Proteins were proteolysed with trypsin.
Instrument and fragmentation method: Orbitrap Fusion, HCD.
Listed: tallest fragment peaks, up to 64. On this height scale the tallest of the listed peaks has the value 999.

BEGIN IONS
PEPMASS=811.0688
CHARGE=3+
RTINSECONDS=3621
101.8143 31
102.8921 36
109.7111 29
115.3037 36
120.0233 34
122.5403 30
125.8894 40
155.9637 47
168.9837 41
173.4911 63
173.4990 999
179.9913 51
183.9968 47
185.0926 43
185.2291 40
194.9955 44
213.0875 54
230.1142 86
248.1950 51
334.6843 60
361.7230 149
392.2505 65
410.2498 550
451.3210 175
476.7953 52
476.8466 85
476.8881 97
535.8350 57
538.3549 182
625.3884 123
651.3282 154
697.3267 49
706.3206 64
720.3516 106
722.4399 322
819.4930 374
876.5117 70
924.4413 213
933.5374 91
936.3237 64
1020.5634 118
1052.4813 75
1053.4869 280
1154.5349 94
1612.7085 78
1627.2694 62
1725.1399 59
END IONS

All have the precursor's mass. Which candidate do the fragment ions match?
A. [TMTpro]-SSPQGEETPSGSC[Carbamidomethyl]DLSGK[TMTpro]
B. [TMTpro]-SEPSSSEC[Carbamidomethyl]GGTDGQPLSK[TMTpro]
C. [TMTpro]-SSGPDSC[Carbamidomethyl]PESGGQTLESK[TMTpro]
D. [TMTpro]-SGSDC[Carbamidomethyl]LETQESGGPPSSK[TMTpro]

D. Matching b and y ions: 2 for A, 3 for B, 3 for C and 16 for D.

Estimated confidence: very high, 99%
What each peak is: 410.2498 -> y5++ | 819.4930 -> y5+ | 722.4399 -> y4+ | 1053.4869 -> b7+ | 924.4413 -> b6+ | 538.3549 -> y2+ | 451.3210 -> y1+ | 651.3282 -> b4+ | 361.7230 -> y4++ | 625.3884 -> y3+ | 1020.5634 -> y8+ | 1154.5349 -> b8+ | 933.5374 -> y7+ | 230.1142 -> int(TQ) | 1612.7085 -> b13+ | 876.5117 -> y6+ | 392.2505 -> b1+ | 185.0926 -> int(PS)